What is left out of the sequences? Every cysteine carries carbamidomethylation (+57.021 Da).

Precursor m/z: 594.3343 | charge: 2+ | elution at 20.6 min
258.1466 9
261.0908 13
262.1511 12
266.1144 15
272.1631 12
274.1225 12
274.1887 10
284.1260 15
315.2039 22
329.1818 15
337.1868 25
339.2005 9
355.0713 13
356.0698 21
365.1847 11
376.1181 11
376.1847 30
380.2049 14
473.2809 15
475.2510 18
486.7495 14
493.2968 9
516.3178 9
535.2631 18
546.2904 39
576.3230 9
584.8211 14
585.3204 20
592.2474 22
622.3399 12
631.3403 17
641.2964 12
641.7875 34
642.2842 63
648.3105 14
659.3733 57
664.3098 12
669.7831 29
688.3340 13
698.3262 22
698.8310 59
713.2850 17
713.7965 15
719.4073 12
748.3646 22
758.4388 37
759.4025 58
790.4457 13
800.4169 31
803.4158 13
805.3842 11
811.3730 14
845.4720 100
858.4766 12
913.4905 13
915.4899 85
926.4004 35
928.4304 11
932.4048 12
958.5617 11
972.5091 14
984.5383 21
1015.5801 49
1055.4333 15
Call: ATGLSVIAVGGDK (0.99)
Theoretical neutral mass: 1186.6558 Da
Backbone bonds with an ion: 8 of 12
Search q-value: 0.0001
From protein: Putative endonuclease Z1 domain-containing protein (BHS09_17745, A0AAE6G0M0)
Location: 575-587
Observed mass: 1186.654 Da
Peak assignments:
258.1466,int. GLS
272.1631,int. TGL
376.1847,y4
475.2510,y5
546.2904,y6
659.3733,y7
758.4388,y8
845.4720,y9
958.5617,y10
1015.5801,y11
Likely interfering peptide: MEDFESSWR (2+, m/z 593.74): b2 261.0908, b3 376.1181, y4 535.2631, y5 664.3098, y6 811.3730, y7 926.4004

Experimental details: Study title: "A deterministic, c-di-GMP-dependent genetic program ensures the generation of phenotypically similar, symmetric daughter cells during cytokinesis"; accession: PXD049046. The biological source of the sample is Myxococcus xanthus. Sample conditions: material: cells; treatment: biotin 100 µM and cephalexin 35 µg/ml; time: 4 h; medium: 1% CTT liquid medium; extract: streptavidin enrichment of biotinylated proteins, on-bead tryptic digest. The sample was digested using trypsin. Instrument and fragmentation method: Orbitrap Exploris 480, HCD.